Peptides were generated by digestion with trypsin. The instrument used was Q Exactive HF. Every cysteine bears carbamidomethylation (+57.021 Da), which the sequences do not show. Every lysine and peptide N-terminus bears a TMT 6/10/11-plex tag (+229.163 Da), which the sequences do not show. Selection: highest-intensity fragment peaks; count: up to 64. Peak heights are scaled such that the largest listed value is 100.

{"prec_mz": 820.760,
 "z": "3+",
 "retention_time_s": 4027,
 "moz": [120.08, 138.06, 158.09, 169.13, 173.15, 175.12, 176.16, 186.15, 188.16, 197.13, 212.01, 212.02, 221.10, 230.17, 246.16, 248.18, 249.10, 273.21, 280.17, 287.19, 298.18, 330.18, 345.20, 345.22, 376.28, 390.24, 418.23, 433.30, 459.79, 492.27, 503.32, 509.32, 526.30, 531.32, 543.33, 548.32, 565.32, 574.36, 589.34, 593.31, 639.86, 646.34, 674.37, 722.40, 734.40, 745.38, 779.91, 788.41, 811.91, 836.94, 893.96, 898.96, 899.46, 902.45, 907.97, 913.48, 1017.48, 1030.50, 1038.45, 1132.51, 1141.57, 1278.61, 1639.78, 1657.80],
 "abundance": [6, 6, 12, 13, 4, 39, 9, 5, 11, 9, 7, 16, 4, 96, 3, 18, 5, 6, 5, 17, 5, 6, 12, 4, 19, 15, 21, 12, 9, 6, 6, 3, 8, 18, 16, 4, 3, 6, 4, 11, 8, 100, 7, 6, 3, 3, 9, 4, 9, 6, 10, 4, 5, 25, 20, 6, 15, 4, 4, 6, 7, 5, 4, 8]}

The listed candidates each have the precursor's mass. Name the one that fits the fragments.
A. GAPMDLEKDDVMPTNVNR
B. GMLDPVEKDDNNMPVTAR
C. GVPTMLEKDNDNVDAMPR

B (GMLDPVEKDDNNMPVTAR).

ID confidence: confident
Assignments:
* 646.34 = b4
* 230.17 = tag ion
* 175.12 = y1
* 902.45 = y8
* 418.23 = b2
* 907.97 = y14^2
* 531.32 = b3
* 287.19 = b1
* 543.33 = y5
* 1017.48 = y9
* 390.24 = a2
* 169.13 = int PV-CO
* 158.09 = y1-NH3
* 893.96 = b12^2
* 197.13 = int PV
* 779.91 = b10^2
* 526.30 = y5-NH3
* 674.37 = y6
* 836.94 = b11^2
* 913.48 = int PVEKDD
* 330.18 = y3-NH3
* 503.32 = a3
* 722.40 = b9^2
* 1132.51 = y10
* 280.17 = int PVT-H2O
* 298.18 = int PVT
* 899.46 = y14-NH3^2
* 788.41 = y7
* 898.96 = y14-H2O^2
* 246.16 = y2
* 745.38 = y11^2